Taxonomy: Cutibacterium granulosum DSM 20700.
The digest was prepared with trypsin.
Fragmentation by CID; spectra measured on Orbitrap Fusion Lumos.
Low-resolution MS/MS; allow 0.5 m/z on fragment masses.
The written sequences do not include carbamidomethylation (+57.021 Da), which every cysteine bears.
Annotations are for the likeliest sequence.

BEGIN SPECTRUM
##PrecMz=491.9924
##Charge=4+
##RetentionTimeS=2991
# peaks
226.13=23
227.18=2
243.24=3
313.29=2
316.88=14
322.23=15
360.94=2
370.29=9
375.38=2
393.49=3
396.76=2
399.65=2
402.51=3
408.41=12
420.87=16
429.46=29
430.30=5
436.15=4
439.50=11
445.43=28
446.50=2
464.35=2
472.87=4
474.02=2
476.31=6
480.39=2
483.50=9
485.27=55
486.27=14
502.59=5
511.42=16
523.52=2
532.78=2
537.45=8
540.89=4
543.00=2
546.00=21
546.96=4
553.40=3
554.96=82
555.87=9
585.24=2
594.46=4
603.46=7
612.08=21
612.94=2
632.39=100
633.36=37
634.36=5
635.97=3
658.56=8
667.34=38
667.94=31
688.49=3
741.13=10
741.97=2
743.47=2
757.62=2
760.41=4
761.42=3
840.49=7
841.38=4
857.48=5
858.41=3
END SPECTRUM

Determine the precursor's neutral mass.
Using (m/z − 1.00728) × 4, the mass is 1963.940 Da.

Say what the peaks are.
322.23 y2+
485.27 y3+
632.39 y4+
316.88 y4++
760.41 y5+
857.48 y6+
472.87 y7++
511.42 b8++
554.96 b9++
370.29 b9+++
667.34 b11++
445.43 b11+++
741.13 b12++
420.87 b7-H2O++
429.46 y6++ or b7++
546.00 b9-H2O++ or y8-NH3++
486.27 y3+ isotope
633.36 y4+ isotope

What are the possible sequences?
HKPFFSNYSPQFYFR (prob. 99%)

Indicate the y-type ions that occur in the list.
y2, y3, y4, y5, y6 and y7.

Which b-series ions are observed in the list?
b8, b9, b11 and b12.

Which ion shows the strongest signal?
Ion y4+ is the peak at m/z 632.39: the last 4 residues (FYFR), charge 1+.